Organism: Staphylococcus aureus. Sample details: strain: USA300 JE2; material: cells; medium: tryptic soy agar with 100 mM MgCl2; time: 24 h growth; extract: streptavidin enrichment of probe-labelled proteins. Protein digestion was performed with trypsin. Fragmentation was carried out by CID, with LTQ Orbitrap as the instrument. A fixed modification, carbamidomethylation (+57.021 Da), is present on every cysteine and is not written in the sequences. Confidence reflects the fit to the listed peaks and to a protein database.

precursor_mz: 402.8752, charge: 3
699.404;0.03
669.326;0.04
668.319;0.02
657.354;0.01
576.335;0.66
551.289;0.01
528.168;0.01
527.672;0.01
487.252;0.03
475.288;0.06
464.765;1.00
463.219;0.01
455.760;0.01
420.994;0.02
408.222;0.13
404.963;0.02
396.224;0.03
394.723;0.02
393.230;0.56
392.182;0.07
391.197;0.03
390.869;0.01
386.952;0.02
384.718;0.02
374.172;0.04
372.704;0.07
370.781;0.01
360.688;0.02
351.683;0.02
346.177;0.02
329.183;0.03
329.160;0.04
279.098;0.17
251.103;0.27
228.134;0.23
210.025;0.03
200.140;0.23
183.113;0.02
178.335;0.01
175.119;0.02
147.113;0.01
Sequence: DYLATRPNEK
Match confidence: confident
Mods: none
Monoisotopic mass: 1205.6041 Da
Bond coverage: 5 of 9
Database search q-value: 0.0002
Neutral mass: 1205.604 Da
Matched peaks: 464.765 is y8²⁺ | 251.103 is a2 | 279.098 is b2 | 408.222 is y7²⁺ | 372.704 is y6²⁺ | 392.182 is b3 | 374.172 is b3-H2O | 487.252 is y4 | 360.688 is b6²⁺ | 351.683 is b6-H2O²⁺ | 455.760 is y8-H2O²⁺ | 463.219 is b4 | 147.113 is y1